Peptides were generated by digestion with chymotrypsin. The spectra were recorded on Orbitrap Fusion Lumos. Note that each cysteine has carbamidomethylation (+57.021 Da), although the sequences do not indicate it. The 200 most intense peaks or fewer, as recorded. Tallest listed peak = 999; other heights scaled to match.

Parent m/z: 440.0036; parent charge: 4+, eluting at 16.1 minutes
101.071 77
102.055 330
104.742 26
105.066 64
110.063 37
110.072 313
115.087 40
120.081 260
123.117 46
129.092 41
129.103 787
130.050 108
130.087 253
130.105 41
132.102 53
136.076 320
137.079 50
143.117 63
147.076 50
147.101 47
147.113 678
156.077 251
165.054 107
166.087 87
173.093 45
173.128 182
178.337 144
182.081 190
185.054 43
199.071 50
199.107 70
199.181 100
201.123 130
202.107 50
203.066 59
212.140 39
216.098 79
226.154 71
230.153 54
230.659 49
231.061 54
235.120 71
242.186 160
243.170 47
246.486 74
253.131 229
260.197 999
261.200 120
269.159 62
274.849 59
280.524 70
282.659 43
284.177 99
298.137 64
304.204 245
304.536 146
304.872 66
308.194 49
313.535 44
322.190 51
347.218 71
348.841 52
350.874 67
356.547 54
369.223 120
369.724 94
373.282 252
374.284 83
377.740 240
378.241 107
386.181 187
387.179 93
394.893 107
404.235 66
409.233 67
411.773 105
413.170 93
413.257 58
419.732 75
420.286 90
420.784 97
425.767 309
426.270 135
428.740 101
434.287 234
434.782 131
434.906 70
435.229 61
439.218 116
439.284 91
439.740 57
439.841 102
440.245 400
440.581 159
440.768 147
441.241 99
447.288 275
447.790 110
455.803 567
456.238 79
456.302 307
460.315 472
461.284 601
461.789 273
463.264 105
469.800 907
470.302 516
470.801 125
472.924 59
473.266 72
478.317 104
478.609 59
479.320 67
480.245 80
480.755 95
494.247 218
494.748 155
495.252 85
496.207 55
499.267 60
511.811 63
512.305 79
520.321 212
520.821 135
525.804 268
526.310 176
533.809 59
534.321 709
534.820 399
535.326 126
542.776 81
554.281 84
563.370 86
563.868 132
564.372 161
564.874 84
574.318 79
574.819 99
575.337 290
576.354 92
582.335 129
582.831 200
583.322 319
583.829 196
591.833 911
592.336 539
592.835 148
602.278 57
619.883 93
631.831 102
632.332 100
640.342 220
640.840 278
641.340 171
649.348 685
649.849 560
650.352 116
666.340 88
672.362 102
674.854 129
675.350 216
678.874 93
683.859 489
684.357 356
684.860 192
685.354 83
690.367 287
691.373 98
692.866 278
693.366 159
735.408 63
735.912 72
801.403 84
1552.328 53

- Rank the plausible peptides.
    KRIARELAEDDSILK | 99%

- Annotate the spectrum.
  m/z 147.113: y1
m/z 260.197: y2
m/z 373.282: y3
m/z 460.315: y4
m/z 230.659: y4²⁺
m/z 575.337: y5
m/z 690.367: y6
m/z 377.740: b6²⁺
m/z 469.800: b8²⁺
m/z 313.535: b8³⁺
m/z 534.321: b9²⁺
m/z 356.547: b9³⁺
m/z 591.833: b10²⁺
m/z 394.893: b10³⁺
m/z 649.348: b11²⁺
m/z 692.866: b12²⁺
m/z 129.103: y1-H2O
m/z 130.087: y1-NH3
m/z 242.186: y2-H2O
m/z 243.170: y2-NH3
m/z 672.362: y6-H2O
m/z 801.403: y7-H2O
m/z 369.223: b6-NH3²⁺
m/z 425.767: b7-NH3²⁺
m/z 461.284: b8-NH3²⁺
m/z 525.804: b9-NH3²⁺
m/z 582.831: b10-H2O²⁺
m/z 583.322: b10-NH3²⁺
m/z 640.342: b11-H2O²⁺
m/z 640.840: b11-NH3²⁺
m/z 683.859: b12-H2O²⁺
m/z 173.128: internal-SI-CO
m/z 185.054: internal-DS-H2O
m/z 201.123: internal-SI
m/z 203.066: internal-DS
m/z 231.061: internal-DD
m/z 102.055: imm. E
m/z 130.105: y1-H2O iso1
m/z 261.200: y2 iso1
m/z 369.724: b6-NH3²⁺ iso1
m/z 374.284: y3 iso1
m/z 378.241: b6²⁺ iso1
m/z 426.270: b7-NH3²⁺ iso1
m/z 461.789: b8-NH3²⁺ iso1
m/z 470.302: b8²⁺ iso1
m/z 470.801: b8²⁺ iso2
m/z 526.310: b9-NH3²⁺ iso1
m/z 534.820: b9²⁺ iso1
m/z 535.326: b9²⁺ iso2
m/z 583.829: b10-NH3²⁺ iso1
m/z 592.336: b10²⁺ iso1
m/z 592.835: b10²⁺ iso2
m/z 641.340: b11-NH3²⁺ iso1
m/z 649.849: b11²⁺ iso1
m/z 650.352: b11²⁺ iso2
m/z 684.357: b12-H2O²⁺ iso1
m/z 684.860: b12-H2O²⁺ iso2
m/z 691.373: y6 iso1
m/z 693.366: b12²⁺ iso1

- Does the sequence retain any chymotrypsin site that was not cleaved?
  No cut occurred after L7 and L14, so the count is 2.